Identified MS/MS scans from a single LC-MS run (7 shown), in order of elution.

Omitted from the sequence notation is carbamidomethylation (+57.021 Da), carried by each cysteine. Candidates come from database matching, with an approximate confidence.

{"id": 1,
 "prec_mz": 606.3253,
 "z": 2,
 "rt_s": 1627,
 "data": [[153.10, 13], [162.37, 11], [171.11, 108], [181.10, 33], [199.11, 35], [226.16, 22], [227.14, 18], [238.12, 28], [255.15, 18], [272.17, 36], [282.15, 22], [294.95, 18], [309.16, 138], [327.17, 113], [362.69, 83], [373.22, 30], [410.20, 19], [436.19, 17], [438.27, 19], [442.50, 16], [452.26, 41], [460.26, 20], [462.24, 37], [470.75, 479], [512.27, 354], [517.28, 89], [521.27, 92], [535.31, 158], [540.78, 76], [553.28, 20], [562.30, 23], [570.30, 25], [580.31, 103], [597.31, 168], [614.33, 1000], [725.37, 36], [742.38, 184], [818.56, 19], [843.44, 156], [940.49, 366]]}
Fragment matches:
- 373.22: y3
- 460.26: y4
- 517.28: y5
- 614.33: y6
- 742.38: y7
- 843.44: y8
- 470.75: y9++
- 521.27: y10++
- 171.11: b2
- 272.17: b3
- 940.49: b10
- 255.15: y2-NH3
- 725.37: y7-NH3
- 362.69: y7-H2O++
- 462.24: y9-NH3++
- 512.27: y10-H2O++
- 540.78: y11-H2O++
- 153.10: b2-H2O
- 452.26: b5-H2O
- 580.31: b6-H2O
- 597.31: precursor-H2O++
- 181.10: internal TP-H2O
- 199.11: internal TP
- 309.16: internal PTQ-H2O
- 327.17: internal PTQ
ID: LGTPTQPGSTPR
Estimated confidence: 99%
Formula: C51H86N16O18
From protein: Nucleoporin NUP35 (NUP35, Q8NFH5)
Position in protein: 271-282

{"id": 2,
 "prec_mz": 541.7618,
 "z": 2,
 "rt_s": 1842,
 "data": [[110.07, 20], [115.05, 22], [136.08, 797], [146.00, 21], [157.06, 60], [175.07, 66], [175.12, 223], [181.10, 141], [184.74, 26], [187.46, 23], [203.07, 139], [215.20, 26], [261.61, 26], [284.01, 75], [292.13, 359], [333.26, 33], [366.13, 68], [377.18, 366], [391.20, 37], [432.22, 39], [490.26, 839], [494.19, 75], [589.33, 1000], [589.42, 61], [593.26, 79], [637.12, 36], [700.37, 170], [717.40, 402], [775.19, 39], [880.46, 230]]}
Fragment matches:
- 175.12: y1
- 377.18: y3
- 490.26: y4
- 589.33: y5
- 717.40: y6
- 880.46: y7
- 203.07: b2
- 366.13: b3
- 494.19: b4
- 593.26: b5
- 432.22: y7-NH3++
- 175.07: a2
- 292.13: internal YQ
- 391.20: internal YQV
- 136.08: imm Y
ID: SDYQVISDR
Estimated confidence: 99%
Formula: C45H71N13O18
From protein: Nucleoporin NUP35 (NUP35, Q8NFH5)
Position in protein: 298-306

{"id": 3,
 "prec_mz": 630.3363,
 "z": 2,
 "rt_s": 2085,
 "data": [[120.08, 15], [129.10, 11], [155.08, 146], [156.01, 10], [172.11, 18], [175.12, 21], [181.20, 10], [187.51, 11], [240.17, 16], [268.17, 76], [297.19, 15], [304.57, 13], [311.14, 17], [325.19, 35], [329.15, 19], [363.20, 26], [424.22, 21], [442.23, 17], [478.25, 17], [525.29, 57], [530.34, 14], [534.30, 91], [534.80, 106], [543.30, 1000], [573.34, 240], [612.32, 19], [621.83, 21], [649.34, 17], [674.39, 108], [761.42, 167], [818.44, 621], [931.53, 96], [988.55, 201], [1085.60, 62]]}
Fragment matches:
- 175.12: y1
- 363.20: y3
- 573.34: y5
- 674.39: y6
- 761.42: y7
- 818.44: y8
- 931.53: y9
- 988.55: y10
- 1085.60: y11
- 543.30: y11++
- 329.15: b4
- 442.23: b5
- 534.30: y11-H2O++
- 311.14: b4-H2O
- 424.22: b5-H2O
- 155.08: internal PG
- 268.17: internal PGL
- 325.19: internal PGLG
- 534.80: y11-H2O++ M+1
ID: SSPGLGSTPLTSR
Estimated confidence: 99%
Formula: C52H90N16O20
From protein: Nucleoporin NUP35 (NUP35, Q8NFH5)
Position in protein: 99-111

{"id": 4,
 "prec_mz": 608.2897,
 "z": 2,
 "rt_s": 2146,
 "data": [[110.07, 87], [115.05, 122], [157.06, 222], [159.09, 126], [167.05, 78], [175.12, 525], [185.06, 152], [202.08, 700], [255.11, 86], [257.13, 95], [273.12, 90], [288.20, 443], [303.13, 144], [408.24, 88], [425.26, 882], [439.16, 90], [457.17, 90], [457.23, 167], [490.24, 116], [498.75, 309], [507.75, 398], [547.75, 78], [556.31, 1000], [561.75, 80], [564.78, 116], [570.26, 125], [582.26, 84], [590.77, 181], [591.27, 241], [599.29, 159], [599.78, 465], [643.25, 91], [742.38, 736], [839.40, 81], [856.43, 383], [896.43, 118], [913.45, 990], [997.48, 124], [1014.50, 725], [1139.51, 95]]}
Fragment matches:
- 175.12: y1
- 288.20: y2
- 425.26: y3
- 556.31: y4
- 742.38: y5
- 856.43: y6
- 913.45: y7
- 457.23: y7++
- 1014.50: y8
- 507.75: y8++
- 564.78: y9++
- 202.08: b2
- 303.13: b3
- 408.24: y3-NH3
- 839.40: y6-NH3
- 896.43: y7-NH3
- 997.48: y8-NH3
- 498.75: y8-H2O++
- 185.06: b2-NH3
- 457.17: b5-NH3
- 643.25: b6-NH3
- 599.29: precursor-H2O++
- 599.78: precursor-NH3++
- 110.07: imm H
- 159.09: imm W
ID: SNTGNWMHIR
Estimated confidence: 99%
Formula: C51H78N18O15S
From protein: Nucleoporin NUP35 (NUP35, Q8NFH5)
Position in protein: 205-214

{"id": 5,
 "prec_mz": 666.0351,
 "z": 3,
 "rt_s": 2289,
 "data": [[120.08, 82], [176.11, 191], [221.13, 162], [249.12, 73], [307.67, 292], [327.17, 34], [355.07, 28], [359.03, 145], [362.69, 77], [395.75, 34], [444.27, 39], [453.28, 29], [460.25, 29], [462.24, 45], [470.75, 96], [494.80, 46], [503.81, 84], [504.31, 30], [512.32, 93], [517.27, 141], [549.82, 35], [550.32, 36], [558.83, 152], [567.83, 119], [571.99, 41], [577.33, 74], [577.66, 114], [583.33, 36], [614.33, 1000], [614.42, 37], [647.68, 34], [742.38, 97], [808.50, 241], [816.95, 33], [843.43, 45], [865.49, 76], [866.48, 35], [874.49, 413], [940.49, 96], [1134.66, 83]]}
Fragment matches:
- 460.25: y4
- 517.27: y5
- 614.33: y6
- 307.67: y6++
- 742.38: y7
- 843.43: y8
- 940.49: y9
- 470.75: y9++
- 874.49: y17++
- 583.33: y17+++
- 249.12: b2
- 577.33: b11++
- 362.69: y7-H2O++
- 462.24: y9-NH3++
- 816.95: y16-H2O++
- 865.49: y17-H2O++
- 221.13: a2
- 327.17: internal PTQ
- 120.08: imm F
ID: FTPPIKTLGTPTQPGSTPR
Estimated confidence: 90%
Formula: C90H146N24O27
From protein: Nucleoporin NUP35 (NUP35, Q8NFH5)
Position in protein: 264-282

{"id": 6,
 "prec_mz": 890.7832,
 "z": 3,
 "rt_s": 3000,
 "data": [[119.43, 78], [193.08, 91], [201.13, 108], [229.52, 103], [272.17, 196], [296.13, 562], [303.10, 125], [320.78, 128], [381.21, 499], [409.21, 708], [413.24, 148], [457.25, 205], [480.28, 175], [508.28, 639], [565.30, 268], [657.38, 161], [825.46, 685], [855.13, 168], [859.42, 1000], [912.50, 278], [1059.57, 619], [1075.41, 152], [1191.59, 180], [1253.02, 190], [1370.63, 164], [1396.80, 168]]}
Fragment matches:
- 272.17: y2
- 457.25: y4
- 657.38: y6
- 825.46: y8
- 413.24: y8++
- 912.50: y9
- 1059.57: y10
- 859.42: y17++
- 296.13: b3
- 409.21: b4
- 508.28: b5
- 565.30: b6
- 1191.59: b13-NH3
- 381.21: a4
- 201.13: internal VT
ID: [-17.0265]-QSPLVGVTSTPGTGQSMFSPASIGQPR
Estimated confidence: 90%
Formula: C115H184N32O39S
From protein: Nucleoporin NUP35 (NUP35, Q8NFH5)
Position in protein: 120-146

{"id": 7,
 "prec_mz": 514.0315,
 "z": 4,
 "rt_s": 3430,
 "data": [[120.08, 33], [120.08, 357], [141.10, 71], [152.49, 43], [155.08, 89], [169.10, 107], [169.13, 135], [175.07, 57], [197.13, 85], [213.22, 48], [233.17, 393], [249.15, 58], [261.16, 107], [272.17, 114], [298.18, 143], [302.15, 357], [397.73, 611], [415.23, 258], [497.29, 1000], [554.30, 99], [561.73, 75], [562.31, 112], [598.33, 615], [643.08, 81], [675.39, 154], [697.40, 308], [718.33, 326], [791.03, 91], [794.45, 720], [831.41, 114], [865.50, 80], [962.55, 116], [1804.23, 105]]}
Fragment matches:
- 272.17: y2
- 497.29: y4
- 249.15: y4++
- 598.33: y5
- 697.40: y6
- 794.45: y7
- 397.73: y7++
- 865.50: y8
- 962.55: y9
- 261.16: b2
- 415.23: b4
- 562.31: b5
- 675.39: b6
- 233.17: a2
- 141.10: internal PA-CO
- 155.08: internal PG
- 169.10: internal PA
- 169.13: internal PV-CO
- 197.13: internal PV
- 298.18: internal PVT
- 302.15: internal PGF
- 120.08: imm F
ID: FLPGFLMGDLPAPVTPQPR
Estimated confidence: 99%
Formula: C97H149N23O24S
From protein: Nucleoporin NUP35 (NUP35, Q8NFH5)
Position in protein: 34-52

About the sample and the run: Species: Homo sapiens. The method of fragmentation was HCD.